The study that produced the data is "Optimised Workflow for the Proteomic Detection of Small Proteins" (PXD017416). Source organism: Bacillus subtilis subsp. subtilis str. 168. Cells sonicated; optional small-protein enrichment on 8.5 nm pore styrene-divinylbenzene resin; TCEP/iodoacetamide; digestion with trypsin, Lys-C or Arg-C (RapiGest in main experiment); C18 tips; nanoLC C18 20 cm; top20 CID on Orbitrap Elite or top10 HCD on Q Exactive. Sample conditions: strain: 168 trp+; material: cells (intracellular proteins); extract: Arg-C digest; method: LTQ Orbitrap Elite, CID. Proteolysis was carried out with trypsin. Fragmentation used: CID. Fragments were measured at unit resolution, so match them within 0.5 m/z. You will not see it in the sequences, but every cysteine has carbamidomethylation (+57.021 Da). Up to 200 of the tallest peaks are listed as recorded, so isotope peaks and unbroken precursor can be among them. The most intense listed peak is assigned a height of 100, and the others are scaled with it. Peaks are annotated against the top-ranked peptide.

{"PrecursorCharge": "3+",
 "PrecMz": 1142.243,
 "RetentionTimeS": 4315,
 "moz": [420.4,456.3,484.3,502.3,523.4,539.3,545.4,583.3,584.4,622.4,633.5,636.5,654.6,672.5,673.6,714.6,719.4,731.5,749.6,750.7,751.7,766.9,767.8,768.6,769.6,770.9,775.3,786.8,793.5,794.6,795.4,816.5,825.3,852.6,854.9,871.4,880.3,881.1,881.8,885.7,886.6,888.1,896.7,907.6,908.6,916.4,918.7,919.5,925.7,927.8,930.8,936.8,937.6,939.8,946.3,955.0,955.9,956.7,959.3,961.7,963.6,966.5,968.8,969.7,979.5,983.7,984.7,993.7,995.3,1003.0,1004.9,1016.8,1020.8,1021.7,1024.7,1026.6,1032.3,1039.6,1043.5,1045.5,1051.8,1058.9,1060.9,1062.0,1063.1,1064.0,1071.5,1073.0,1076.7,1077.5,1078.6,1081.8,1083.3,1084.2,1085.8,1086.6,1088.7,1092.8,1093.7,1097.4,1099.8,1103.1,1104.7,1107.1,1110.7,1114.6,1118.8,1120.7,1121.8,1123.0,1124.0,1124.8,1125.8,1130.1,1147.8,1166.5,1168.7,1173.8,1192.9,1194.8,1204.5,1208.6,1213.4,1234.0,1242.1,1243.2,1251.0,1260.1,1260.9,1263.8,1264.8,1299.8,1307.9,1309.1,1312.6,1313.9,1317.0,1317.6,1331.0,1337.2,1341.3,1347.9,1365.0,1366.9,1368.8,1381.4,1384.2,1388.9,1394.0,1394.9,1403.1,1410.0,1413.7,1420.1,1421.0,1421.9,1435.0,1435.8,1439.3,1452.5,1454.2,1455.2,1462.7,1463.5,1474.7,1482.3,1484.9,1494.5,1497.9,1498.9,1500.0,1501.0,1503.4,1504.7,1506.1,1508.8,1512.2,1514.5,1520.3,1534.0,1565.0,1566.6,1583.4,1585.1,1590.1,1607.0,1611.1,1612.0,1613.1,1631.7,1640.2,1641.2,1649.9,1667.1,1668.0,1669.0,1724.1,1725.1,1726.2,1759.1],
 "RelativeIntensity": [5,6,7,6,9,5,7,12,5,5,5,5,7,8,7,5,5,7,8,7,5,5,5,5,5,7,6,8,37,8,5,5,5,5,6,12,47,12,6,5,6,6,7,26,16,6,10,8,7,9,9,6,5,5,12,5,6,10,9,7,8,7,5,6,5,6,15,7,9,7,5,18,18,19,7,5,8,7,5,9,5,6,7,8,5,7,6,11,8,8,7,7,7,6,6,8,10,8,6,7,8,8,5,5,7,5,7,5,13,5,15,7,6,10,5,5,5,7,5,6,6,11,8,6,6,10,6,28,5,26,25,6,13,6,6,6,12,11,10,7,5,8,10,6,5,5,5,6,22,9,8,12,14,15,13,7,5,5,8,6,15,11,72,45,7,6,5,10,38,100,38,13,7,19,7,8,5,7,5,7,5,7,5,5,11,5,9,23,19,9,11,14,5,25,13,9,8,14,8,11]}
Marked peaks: y3+ +CLK at 420.4, y4+ +Y at 583.3, y6+ +PL at 793.5, y7+ +N at 907.6, y8+ +L at 1020.8, y10+ +NE at 1263.8, y12+ +GV at 1420.1, y15+ +PLE at 1759.1, y15++ at 880.3, y17++ +GT at 959.3, y18++ +D at 1016.8, y26++ at 1462.7, b13+ at 1394.0, b16+ +DGT at 1667.1, b24++ at 1260.1, b25++ +N at 1317.0, b30++ at 1640.2, b28-H2O++ at 1494.5, y4+ iso1 at 584.4, y7+ iso1 at 908.6, y10+ iso1 at 1264.8, b13+ iso1 at 1394.9, y12+ iso1 at 1421.0, b16+ iso1 at 1668.0
Likeliest peptide: DADSIPVNFLHAIDGTPLEGVNELNPLYCLK (0.99)
Theoretical neutral mass: 3423.7021 Da
Matched intensity: 24%
Precursor neutral mass: 3423.707 Da
Termini: one end was not made by the enzyme
Order taken from the database: D1-I5, P6-I13, G15-T16, P17-E19, G20-V21, N22-E23, P26-L27, C29-L30